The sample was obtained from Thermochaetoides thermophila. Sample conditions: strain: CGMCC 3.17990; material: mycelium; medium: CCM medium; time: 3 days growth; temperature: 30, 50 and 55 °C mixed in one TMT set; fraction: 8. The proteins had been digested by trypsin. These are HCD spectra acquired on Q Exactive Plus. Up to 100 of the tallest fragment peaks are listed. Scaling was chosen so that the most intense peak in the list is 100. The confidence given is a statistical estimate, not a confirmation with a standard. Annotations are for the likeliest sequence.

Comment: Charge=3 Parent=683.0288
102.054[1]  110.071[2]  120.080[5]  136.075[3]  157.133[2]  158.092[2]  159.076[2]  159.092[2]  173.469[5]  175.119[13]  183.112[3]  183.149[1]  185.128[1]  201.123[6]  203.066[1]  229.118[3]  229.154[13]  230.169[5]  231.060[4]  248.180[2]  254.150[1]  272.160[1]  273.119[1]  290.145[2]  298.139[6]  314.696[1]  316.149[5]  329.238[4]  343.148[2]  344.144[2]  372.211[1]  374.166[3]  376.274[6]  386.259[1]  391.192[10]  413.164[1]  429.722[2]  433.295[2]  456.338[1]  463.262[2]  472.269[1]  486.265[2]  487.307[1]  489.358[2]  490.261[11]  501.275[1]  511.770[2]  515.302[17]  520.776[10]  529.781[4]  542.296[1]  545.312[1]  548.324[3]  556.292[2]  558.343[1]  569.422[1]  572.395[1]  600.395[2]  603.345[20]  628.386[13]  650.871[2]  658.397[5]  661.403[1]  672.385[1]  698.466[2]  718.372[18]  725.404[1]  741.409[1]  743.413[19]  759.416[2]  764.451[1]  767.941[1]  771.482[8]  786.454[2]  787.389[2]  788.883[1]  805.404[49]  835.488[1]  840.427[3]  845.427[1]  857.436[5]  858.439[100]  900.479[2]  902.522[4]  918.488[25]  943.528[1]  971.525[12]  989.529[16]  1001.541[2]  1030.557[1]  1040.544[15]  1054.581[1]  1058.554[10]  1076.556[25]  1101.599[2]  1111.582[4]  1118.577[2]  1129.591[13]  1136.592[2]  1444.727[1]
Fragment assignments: 858.439 b(6), 805.404 y(7), 1076.556 y(10), 918.488 y(8), 603.345 y(5), 743.413 b(5), 718.372 y(6), 515.302 b(3), 989.529 y(9), 1040.544 b(8)-H2O, 628.386 b(4), 175.119 y(1), 1129.591 b(9), 971.525 b(7), 490.261 y(4), 391.192 y(3), 1058.554 b(8), 298.139 internal-DIS-H2O, 201.123 internal-IS, 230.169 cleaved tag, 316.149 internal-DIS, 529.781 y(10)-H2O^2, 1111.582 b(9)-H2O, 329.238 b(1), 231.060 internal-N[+0.9840]D, 183.112 internal-IS-H2O, 229.118 internal-LN[+0.9840], 374.166 y(3)-NH3, 840.427 b(6)-H2O, 787.389 y(7)-H2O, 486.265 y(9)-H2O^2, 290.145 y(2), 159.076 internal-SA, 344.144 internal-LN[+0.9840]D, 900.479 y(8)-H2O, 600.395 a(4), 1101.599 a(9), 158.092 y(1)-NH3, 157.133 internal-AL-CO, 943.528 a(7), 272.160 internal-ISA, 1444.727 b(12), 273.119 y(2)-NH3, 386.259 b(2), 254.150 internal-ISA-H2O, 102.054 imm(E), 487.307 a(3), 1030.557 a(8), 725.404 b(5)-H2O, 185.128 internal-AL, 203.066 internal-SD
Best candidate: [+229.1629]-VGELN[+0.9840]DISALSDLVTDR, 0.99
Mods: a TMT 6/10/11-plex tag on the N-terminus and deamidation on N5
Calculated mass: 2046.0684 Da
Cleavages seen: 16 of 16
From protein: acetylornithine transaminase (CTHT_0015760, G0S227)
Protein positions: 219-235
Species: Chaetomium thermophilum
Order not fixed by the main ion series: none